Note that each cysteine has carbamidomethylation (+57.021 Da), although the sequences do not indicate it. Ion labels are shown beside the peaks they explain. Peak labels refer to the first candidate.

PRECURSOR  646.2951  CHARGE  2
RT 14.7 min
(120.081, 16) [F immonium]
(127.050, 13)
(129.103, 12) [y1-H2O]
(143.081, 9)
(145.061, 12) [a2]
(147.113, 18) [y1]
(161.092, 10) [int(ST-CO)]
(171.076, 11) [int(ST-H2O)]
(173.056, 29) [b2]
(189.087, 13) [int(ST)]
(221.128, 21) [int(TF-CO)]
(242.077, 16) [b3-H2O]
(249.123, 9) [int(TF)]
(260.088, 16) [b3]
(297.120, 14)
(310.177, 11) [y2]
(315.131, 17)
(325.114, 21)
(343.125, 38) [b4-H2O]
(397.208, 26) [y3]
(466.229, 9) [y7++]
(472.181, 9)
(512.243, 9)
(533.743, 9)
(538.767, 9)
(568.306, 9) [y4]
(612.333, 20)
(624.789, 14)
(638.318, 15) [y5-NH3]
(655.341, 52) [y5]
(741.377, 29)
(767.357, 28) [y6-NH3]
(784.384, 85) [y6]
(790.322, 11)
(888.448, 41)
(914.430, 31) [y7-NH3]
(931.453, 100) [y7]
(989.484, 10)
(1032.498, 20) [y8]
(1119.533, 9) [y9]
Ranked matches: {"GDSTFESK(carb)SYK": "90%"}
Monoisotopic mass: 1290.5728 Da
Mass error: +2.2 ppm
Explained intensity: 72%
Bond coverage: 9 of 10
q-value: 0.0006
Organism: Homo sapiens
Neutral mass: 1290.576 Da

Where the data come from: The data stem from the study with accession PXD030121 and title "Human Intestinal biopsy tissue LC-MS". The material is from Homo sapiens. Experimental condition: material: colon biopsy tissue; clinical group: severe ulcerative colitis; treatment: none (no infliximab history). The protease here was trypsin. The peptide ions were fragmented by HCD; the mass spectrometer was Orbitrap Exploris 480.